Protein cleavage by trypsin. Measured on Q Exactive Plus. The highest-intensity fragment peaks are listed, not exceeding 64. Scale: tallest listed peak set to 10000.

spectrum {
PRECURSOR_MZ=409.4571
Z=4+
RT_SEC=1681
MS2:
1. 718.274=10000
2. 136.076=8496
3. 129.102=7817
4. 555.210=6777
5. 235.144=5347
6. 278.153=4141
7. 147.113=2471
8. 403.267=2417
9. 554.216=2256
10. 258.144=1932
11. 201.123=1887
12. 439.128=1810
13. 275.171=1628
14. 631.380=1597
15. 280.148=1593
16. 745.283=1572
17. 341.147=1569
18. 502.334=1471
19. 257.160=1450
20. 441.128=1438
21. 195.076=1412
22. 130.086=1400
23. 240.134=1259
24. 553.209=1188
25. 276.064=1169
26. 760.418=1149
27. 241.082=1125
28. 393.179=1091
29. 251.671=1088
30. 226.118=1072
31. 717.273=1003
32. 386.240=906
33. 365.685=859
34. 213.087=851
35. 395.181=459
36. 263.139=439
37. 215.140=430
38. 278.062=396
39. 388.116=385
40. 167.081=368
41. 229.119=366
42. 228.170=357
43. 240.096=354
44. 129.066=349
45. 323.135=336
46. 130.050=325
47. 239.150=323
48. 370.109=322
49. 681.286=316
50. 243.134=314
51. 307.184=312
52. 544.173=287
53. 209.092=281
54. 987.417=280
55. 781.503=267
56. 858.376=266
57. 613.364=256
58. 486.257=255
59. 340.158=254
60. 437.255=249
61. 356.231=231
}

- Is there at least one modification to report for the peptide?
  Yes. To be listed: oxidation on M3.

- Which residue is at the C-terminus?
  K = lysine.

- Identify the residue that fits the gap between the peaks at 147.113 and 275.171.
  With a residue mass of 128.059, glutamine (Q) matches the gap of 128.058.

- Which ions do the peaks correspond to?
  y1-H2O (129.102), y1-NH3 (130.086), y1 (147.113), b2-H2O (240.096), b2-NH3 (241.082), y4(2+) (251.671), y2-H2O (257.160), y2-NH3 (258.144), y2 (275.171), y5-H2O(2+) (307.184), b3-CH4SO (341.147), internal VKQ (356.231), y3-NH3 (386.240), b3-NH3 (388.116), y3 (403.267), y7(2+) (437.255), y8-NH3(2+) (486.257), y4 (502.334), y5-H2O (613.364), y5 (631.380), b6-NH3 (745.283), y6 (760.418), b8-NH3 (987.417)

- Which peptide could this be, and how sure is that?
  #1 QEM[Oxidation]NKDLEEVKQK - 99%

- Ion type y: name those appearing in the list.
  y1, y2, y3, y4, y5, y6 and y7.

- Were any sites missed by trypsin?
  2, namely after K5 and K11.

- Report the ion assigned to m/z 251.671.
  The identity of the m/z 251.671 peak is y4(2+): the last 4 residues (VKQK), charge 2+.